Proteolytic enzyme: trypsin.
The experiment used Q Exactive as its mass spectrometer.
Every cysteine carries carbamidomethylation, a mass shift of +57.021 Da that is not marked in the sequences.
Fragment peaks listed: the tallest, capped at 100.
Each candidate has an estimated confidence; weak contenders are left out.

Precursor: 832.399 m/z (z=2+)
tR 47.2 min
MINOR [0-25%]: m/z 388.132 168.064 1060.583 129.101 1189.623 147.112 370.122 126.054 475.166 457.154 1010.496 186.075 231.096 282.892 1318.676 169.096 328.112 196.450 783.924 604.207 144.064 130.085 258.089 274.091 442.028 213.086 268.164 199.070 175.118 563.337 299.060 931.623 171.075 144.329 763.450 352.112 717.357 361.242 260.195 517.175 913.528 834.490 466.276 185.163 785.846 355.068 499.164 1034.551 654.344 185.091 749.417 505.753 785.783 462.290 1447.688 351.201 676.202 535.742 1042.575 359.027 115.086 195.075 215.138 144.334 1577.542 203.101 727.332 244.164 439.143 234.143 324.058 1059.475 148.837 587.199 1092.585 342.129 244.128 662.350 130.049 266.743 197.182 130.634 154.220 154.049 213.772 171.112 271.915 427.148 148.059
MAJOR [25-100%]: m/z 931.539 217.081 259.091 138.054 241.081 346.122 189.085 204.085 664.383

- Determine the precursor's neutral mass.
  Mass (neutral) 1662.783 Da, computed as (m/z − 1.00728) × 2.

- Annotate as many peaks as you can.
  y1 = 147.112, y2 = 260.195, y3 = 361.242, y4 = 462.290, y5 = 563.337, y6 = 664.383, y7 = 763.450, y8 = 834.490, y9 = 931.539, y9^2 = 466.276, y10 = 1060.583, y11 = 1189.623, y12 = 1318.676, b2 = 217.081, b3 = 346.122, b4 = 475.166, b5 = 604.207, y1-18 = 129.101, y1-17 = 130.085, y9-18 = 913.528, y10-18 = 1042.575, b2-18 = 199.070, b3-18 = 328.112, b4-18 = 457.154, a2 = 189.085, int. PA = 169.096, int. AV = 171.112, int. TT-18 = 185.091, int. TT = 203.101, int. TL = 215.138, int. EE-28 = 231.096, int. EE-18 = 241.081, int. EE = 259.091, int. PAV = 268.164, int. EEE-18 = 370.122, int. EEE = 388.132, int. EEEE = 517.175

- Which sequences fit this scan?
  SEEEEEPAVTTTTLK
Certainty: firm
Lower-ranked matches: none